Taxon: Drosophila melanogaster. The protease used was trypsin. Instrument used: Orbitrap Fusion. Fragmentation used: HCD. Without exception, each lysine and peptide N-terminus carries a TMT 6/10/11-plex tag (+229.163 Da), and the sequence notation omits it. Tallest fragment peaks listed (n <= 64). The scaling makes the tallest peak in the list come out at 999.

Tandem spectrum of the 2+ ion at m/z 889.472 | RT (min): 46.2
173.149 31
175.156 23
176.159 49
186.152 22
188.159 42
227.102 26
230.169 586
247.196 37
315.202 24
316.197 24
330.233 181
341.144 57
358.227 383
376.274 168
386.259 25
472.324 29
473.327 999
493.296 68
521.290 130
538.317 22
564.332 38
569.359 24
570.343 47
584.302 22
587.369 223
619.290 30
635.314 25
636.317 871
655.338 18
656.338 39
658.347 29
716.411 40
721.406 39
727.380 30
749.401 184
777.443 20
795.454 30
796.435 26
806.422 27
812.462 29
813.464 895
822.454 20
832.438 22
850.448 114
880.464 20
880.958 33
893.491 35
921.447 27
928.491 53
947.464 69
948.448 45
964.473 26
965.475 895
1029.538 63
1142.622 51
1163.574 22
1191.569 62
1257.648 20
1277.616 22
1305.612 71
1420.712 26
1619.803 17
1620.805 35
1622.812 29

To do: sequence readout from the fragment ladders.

The uncharged mass of the precursor at m/z 889.472 (2+) is 1776.929 Da.

In the y series, reading runs from the C-terminus and begins at water plus a proton (19.018):
y1 376.274: +357.256 = K(+229.16)
y2 473.327: +97.053 = P
y3 587.369: +114.042 = N
y4 716.411: +129.042 = E
y5 813.464: +97.053 = P
y6 928.491: +115.027 = D
y7 1029.538: +101.047 = T
y8 1142.622: +113.084 = L/I
y9 1257.648: +115.026 = D
y10 1420.712: +163.064 = Y
Gap between the last y ion and the whole peptide (MH+): 357.22 = Q with the terminal +229.16

b ladder as read from the N-terminus, with a proton (1.007) as the base:
b1 358.227: +357.220 = Q with the terminal +229.16
b2 521.290: +163.063 = Y
b3 636.317: +115.027 = D
b4 749.401: +113.084 = L/I
b5 850.448: +101.047 = T
b6 965.475: +115.027 = D
b8 1191.569: +226.094 = perhaps E + P (order unknown)
b9 1305.612: +114.043 = N
Last b -> MH+ - H2O (whole peptide): 454.31 = perhaps K(+229.16) + P (order unknown)

The spectrum is assigned to QYDITDPENPK, calculated mass 1776.930 Da. The masses do not tell L from I, so that choice is not read from the ladders.

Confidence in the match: confident
What each peak is: internal PE at 227.102, cleaved tag at 230.169, a1 at 330.233, internal PEN at 341.144, b1 at 358.227, y1 at 376.274, y2 at 473.327, a2 at 493.296, b2 at 521.290, y3-H2O at 569.359, y3-NH3 at 570.343, y3 at 587.369, b3-NH3 at 619.290, b3 at 636.317, y4 at 716.411, a4 at 721.406, b4 at 749.401, y5-H2O at 795.454, y5-NH3 at 796.435, y5 at 813.464, a5 at 822.454, b5-H2O at 832.438, b5 at 850.448, parent-H2O++ at 880.464, parent-NH3++ at 880.958, y6 at 928.491, b6-H2O at 947.464, b6-NH3 at 948.448, b6 at 965.475, y7 at 1029.538, y8 at 1142.622, a8 at 1163.574, b8 at 1191.569, y9 at 1257.648, a9 at 1277.616, b9 at 1305.612, y10 at 1420.712